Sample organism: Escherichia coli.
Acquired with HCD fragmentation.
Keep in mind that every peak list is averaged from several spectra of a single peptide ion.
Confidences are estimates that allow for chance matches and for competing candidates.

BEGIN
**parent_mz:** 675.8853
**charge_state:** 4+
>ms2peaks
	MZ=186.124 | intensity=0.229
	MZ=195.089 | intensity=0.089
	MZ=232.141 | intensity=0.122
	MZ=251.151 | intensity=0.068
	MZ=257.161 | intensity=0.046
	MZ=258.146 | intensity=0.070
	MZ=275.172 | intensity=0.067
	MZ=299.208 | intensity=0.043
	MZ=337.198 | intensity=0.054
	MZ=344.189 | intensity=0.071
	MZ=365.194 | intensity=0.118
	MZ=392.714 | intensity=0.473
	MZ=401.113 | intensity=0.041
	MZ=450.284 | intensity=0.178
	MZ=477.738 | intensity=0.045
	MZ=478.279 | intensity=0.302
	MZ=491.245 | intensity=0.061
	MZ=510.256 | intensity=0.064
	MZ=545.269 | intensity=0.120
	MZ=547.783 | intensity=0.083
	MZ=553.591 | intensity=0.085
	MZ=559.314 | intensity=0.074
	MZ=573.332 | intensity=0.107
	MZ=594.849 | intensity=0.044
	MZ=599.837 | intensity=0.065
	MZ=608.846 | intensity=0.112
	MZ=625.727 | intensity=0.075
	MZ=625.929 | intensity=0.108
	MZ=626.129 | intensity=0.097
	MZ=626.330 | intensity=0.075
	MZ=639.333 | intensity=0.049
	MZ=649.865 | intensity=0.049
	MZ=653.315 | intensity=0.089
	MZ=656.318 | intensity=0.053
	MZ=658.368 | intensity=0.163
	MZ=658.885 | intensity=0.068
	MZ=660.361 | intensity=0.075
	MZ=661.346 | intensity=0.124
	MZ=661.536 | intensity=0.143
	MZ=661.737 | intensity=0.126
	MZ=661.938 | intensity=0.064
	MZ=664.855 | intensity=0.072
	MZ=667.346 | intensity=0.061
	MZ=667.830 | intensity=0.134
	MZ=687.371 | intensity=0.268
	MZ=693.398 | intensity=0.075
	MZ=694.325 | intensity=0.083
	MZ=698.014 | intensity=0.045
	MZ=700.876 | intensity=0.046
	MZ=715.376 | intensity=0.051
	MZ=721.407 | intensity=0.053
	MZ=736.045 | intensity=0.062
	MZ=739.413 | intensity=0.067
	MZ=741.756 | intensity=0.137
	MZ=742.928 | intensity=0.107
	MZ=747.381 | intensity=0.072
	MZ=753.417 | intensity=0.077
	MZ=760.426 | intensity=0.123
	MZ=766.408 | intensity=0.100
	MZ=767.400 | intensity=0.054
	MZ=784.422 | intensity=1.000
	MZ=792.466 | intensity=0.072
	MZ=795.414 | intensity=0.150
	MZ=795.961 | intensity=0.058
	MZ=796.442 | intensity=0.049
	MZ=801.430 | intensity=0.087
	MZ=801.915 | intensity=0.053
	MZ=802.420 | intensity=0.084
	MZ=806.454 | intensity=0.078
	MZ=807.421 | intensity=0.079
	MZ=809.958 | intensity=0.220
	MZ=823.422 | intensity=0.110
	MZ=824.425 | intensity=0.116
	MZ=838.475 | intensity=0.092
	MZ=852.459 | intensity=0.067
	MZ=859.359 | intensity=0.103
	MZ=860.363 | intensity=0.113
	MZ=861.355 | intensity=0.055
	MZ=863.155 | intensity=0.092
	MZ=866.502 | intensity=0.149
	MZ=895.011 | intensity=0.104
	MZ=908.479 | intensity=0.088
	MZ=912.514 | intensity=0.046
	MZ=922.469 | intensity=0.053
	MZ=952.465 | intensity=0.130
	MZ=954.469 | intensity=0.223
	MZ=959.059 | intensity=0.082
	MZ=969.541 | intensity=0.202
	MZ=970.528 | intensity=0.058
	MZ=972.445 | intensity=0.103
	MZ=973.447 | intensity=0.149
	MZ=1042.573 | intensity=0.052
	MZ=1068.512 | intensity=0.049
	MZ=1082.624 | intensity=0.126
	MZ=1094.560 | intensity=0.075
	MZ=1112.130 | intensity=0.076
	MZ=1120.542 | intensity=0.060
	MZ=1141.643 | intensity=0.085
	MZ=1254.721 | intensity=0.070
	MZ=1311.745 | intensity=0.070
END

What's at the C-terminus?
K = lysine.

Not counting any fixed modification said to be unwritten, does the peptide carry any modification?
No reportable modification.

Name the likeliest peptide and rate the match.
IGIGHPGDKNKVVGFVLGKPPVSEQK (confidence 99%)

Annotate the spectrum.
y2 275.172, y4 491.245, y6 687.371, y6^2 344.189, y7 784.422, y7^2 392.714, y8 912.514, y9 969.541, y10 1082.624, y13^2 693.398, y14^2 742.928, y15^2 792.466, y21^2 1112.130, y21^3 741.756, y23^3 806.454, y25^3 863.155, b5 478.279, b8 747.381, b11^2 559.314, b12^2 608.846, b15^2 760.426, b16^2 809.958, b17^2 866.502, b18^2 895.011, b19^2 959.059, y2-H2O 257.161, y2-NH3 258.146, y7-H2O 766.408, y7-NH3 767.400, y12-NH3 1311.745, b12-H2O^2 599.837, b13-NH3^2 649.865, a5 450.284, GK internal 186.124, GH internal 195.089, LGK internal 299.208, GIGH internal 365.194, PPVSE internal 510.256, y9 13C 970.528

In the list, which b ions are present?
b5, b8, b11, b12, b15, b16, b17, b18 and b19.